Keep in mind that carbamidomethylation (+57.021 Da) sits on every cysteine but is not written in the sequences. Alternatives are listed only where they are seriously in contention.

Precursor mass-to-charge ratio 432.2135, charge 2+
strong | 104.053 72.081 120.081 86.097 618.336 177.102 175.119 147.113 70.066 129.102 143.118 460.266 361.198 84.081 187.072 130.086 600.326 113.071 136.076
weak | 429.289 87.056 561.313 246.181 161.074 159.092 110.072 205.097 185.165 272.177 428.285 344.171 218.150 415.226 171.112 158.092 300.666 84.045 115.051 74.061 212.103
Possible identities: {"GGMGTVWR": "very strong"}
Chemical formula: C37H58N12O10S
Monoisotopic mass: 862.4120 Da
Precursor error: +0.6 ppm
Share of listed intensity explained: 47%
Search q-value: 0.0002
From protein: non-specific serine/threonine protein kinase (OGH68_21790, A0ABY6I9Z1)
Location: 227-234
Residues the ladder does not order: none
Annotated peaks: immonium V at 72.081, immonium T at 74.061, a2 at 87.056, immonium M at 104.053, b2 at 115.051, y1-NH3 at 158.092, immonium W at 159.092, y1 at 175.119, y5-H2O^2 at 300.666, y2-NH3 at 344.171, y2 at 361.198, y3 at 460.266, y4 at 561.313, y5-H2O at 600.326, y5 at 618.336

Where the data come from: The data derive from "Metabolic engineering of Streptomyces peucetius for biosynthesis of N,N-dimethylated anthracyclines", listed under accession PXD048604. Organism: Streptomyces peucetius subsp. caesius. Proteolysis: trypsin. Mass spectrometer: Q Exactive HF. Fragmentation method: HCD.